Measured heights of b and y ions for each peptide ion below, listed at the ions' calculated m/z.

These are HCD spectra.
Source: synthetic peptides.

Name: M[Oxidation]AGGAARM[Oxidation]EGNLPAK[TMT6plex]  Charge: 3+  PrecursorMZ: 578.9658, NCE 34
219.080, int 150 b2
272.686, int 380 y3++
276.101, int 20 b3
329.228, int 20 y4++
333.123, int 20 b4
376.276, int 220 y1
404.160, int 10 b5
447.313, int 220 y2
454.192, int 20 b9++
482.702, int 30 b10++
539.724, int 220 b11++
544.366, int 999 y3
596.266, int 70 b12++
657.450, int 20 y4
666.369, int 30 y10++
701.887, int 30 y11++
730.398, int 60 y12++
758.909, int 200 y13++
794.427, int 40 y14++
1078.440, int 40 b11
1191.525, int 30 b12

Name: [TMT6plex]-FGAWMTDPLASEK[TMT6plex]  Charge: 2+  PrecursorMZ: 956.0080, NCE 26
376.276, int 190 y1
377.239, int 90 b1
434.260, int 40 b2
505.297, int 170 b3
592.350, int 100 y3
663.387, int 70 y4
691.377, int 130 b4
822.417, int 110 b5
873.524, int 999 y6
988.551, int 90 y7
1038.492, int 929 b7
1089.599, int 100 y8
1220.639, int 100 y9
1248.628, int 20 b9
1319.666, int 60 b10
1406.698, int 90 b11
1477.756, int 30 y11
1534.777, int 90 y12
1535.740, int 70 b12

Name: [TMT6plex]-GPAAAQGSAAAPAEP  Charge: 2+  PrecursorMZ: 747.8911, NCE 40
116.071, int 350 y1
245.113, int 52 y2
287.192, int 117 b1
316.150, int 91 y3
413.203, int 208 y4
455.282, int 298 b3
526.319, int 999 b4
597.356, int 882 b5
725.414, int 480 b6
782.436, int 234 b7
869.468, int 415 b8
940.505, int 661 b9
1011.542, int 791 b10
1082.579, int 376 b11

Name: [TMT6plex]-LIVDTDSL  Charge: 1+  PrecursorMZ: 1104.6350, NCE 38
219.134, int 10 y2
343.254, int 999 b1
456.338, int 569 b2
555.407, int 140 b3
670.434, int 350 b4
771.481, int 30 b5
886.508, int 100 b6
973.540, int 30 b7

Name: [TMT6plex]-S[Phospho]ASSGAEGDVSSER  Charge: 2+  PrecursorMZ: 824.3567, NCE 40
175.119, int 569 y1
304.162, int 60 y2
391.194, int 70 y3
397.169, int 140 b1
468.206, int 20 b2
478.226, int 120 y4
555.238, int 20 b3
577.294, int 999 y5
692.321, int 30 y6
699.291, int 30 b5
749.342, int 250 y7
770.328, int 50 b6
878.385, int 70 y8
949.422, int 40 y9
1006.444, int 120 y10
1071.419, int 60 b9
1093.476, int 100 y11
1180.508, int 110 y12
1251.545, int 110 y13
1344.552, int 10 b12

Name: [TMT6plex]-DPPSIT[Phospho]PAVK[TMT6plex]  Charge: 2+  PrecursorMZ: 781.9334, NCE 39
345.197, int 999 b1
376.276, int 410 y1
442.250, int 90 b2
475.344, int 190 y2
546.381, int 50 y3
609.838, int 40 y9++
626.335, int 90 b4
643.434, int 669 y4
739.419, int 50 b5
1218.670, int 20 y9

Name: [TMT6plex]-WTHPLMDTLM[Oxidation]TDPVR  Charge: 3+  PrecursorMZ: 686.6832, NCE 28
175.119, int 100 y1
327.682, int 250 b3++
371.240, int 719 y3
376.208, int 150 b4++
416.250, int 30 b1
424.221, int 20 y7++
432.750, int 549 b5++
486.267, int 50 y4
498.270, int 180 b6++
517.297, int 140 b2
555.784, int 330 b7++
587.315, int 120 y5
606.308, int 180 b8++
654.356, int 999 b3
662.850, int 100 b9++
702.847, int 310 y12++
734.350, int 170 y6
736.367, int 80 b10++
786.891, int 10 b11++
844.405, int 170 b12++
847.434, int 80 y7
864.493, int 20 b5
948.482, int 80 y8
995.533, int 10 b6
1063.509, int 110 y9
1110.560, int 20 b7
1194.549, int 150 y10
1307.633, int 20 y11
1404.686, int 10 y12